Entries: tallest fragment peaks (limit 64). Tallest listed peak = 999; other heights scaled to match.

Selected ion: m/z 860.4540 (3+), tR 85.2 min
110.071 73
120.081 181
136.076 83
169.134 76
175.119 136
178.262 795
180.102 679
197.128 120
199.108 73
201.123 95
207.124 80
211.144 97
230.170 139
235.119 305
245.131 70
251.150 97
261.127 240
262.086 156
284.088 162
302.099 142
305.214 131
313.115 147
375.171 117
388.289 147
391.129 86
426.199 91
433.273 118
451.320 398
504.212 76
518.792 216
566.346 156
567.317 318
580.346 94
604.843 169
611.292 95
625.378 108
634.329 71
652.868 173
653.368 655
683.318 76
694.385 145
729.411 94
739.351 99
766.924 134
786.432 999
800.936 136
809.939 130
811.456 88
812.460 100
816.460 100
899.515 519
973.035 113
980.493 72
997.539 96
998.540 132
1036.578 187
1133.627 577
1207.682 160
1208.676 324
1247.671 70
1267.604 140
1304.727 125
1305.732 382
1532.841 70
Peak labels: y1 +K(+304.21) (451.320), y2 +D (566.346), y3 +Y (729.411), y4 +G (786.432), y5 +I (899.515), y6 +H (1036.578), y6(2+) (518.792), y7 +P (1133.627), y7(2+) (567.317), y8 +N (1247.671), y11 +TAL (1532.841), y11(2+) (766.924), y12(2+) +V (816.460), b2 +LM(+15.99) (261.127), b3 +N (375.171), b4 +E (504.212), b2-64 (197.128), M(+15.99)NE internal (391.129), PHIGYD internal (683.318), imm H (110.071), imm Y (136.076), whole tag (305.214)
Candidate sequences:
1. LM(+15.99)NESLMLVTALNPHIGYDK(+304.21), 98%
Modifications: oxidation on M2 and a TMTpro tag on K20
Formula: C108[13C]7H188N26[15N]2O34S2
Calculated monoisotopic mass: 2578.3460 Da
Intensity explained: 40%
Backbone bonds with an ion: 13 of 19

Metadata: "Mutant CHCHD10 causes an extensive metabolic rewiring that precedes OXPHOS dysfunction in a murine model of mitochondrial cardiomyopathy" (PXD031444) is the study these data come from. Source species: Mus musculus. Experimental condition: material: heart. Enzyme: trypsin. Which instrument and fragmentation? Orbitrap Fusion Lumos and HCD.